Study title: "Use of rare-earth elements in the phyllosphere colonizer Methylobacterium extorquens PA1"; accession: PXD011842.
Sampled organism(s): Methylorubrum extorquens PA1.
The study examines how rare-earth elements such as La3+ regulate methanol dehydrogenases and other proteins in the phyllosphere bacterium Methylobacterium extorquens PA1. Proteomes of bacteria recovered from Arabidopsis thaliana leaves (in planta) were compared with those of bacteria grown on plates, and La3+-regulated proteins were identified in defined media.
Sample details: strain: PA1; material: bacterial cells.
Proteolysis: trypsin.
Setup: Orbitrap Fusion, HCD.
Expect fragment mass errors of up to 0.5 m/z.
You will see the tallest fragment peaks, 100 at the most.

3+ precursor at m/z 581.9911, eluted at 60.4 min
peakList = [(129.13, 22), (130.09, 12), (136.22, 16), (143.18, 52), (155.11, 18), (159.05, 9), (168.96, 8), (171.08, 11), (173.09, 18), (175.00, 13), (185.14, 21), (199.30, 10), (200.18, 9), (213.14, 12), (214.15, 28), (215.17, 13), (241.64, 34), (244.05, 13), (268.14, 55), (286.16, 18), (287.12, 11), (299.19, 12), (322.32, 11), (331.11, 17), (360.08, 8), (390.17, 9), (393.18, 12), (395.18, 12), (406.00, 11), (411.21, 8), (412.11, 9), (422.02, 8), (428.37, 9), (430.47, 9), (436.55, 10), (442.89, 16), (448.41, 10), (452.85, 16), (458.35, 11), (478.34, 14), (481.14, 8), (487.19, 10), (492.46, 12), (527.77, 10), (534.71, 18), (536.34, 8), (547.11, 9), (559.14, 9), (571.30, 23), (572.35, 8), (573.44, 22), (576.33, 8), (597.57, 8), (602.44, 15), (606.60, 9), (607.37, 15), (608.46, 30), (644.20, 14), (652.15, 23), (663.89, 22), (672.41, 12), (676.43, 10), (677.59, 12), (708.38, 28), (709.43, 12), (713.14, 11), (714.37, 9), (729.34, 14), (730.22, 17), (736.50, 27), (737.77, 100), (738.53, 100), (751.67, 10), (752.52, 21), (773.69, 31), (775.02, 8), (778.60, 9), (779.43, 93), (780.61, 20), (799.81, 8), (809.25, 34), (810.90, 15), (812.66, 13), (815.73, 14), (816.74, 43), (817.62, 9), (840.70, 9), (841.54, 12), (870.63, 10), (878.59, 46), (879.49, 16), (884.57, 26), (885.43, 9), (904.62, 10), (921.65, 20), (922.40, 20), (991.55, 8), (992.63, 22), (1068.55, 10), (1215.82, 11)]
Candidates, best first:
1) IGVPRPGYPAYDGILR: secure
Modifications: none
Chemical formula: C81H126N22O21
Calculated monoisotopic mass: 1742.9468 Da
Share of listed intensity explained: 17%
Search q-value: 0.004
Measured neutral mass: 1742.951 Da
Order not fixed by the main ion series: I1-G2, P4-Y8, P9-A10
Peaks accounted for: y13 2+ 737.77 | a2 143.18 | y6 736.50 | y5 573.44 | Y immonium 136.22 | y8 2+ 452.85 | b6-H2O or y11-H2O 2+ 602.44 | y1 175.00 | b13 2+ 672.41 | y4 458.35 | b2 171.08 | y8 904.62 | p-H2O 3+ 576.33